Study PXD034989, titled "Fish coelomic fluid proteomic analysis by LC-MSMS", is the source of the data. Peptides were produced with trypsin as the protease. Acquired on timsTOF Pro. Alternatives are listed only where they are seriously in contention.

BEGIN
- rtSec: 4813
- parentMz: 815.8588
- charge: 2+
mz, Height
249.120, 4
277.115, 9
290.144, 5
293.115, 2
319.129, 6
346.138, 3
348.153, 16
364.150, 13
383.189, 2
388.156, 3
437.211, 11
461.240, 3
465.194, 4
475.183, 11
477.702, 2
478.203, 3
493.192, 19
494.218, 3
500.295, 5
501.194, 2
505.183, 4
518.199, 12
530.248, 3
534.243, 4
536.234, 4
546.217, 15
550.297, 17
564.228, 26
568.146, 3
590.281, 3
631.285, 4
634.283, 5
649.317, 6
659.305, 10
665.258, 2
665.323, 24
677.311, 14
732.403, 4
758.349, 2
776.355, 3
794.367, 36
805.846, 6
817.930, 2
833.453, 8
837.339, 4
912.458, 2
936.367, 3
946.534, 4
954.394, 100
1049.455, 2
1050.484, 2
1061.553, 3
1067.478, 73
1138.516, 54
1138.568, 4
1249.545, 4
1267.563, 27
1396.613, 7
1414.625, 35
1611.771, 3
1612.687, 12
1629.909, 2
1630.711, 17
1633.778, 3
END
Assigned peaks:
290.144	y2 +DR
437.211	y3 +F
550.297	y4 +L
665.323	y5 +D
794.367	y6 +E
954.394	y7 +C[+57.0215]
477.702	y7^2
1067.478	y8 +L
534.243	y8^2
1138.516	y9 +A
1267.563	y10 +E
634.283	y10^2
1414.625	y11 +F
364.150	b3 +SEF
493.192	b4 +E
564.228	b5 +A
677.311	b6 +L
837.339	b7 +C[+57.0215]
776.355	y6-18
1249.545	y10-18
1396.613	y11-18
346.138	b3-18
475.183	b4-18
546.217	b5-18
659.305	b6-18
465.194	a4
536.234	a5
649.317	a6
249.120	int. EF-28
277.115	int. EF
348.153	int. FEA
461.240	int. FEAL
Interpretation: SEFEALC[+57.0215]EDLFDR, 0.99
Modified residues: carbamidomethylation on C7; Precursor mass error: +3.0 ppm; Share of listed intensity explained: 81%; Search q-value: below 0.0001; Order not fixed by the main ion series: S1-E2, D12-R13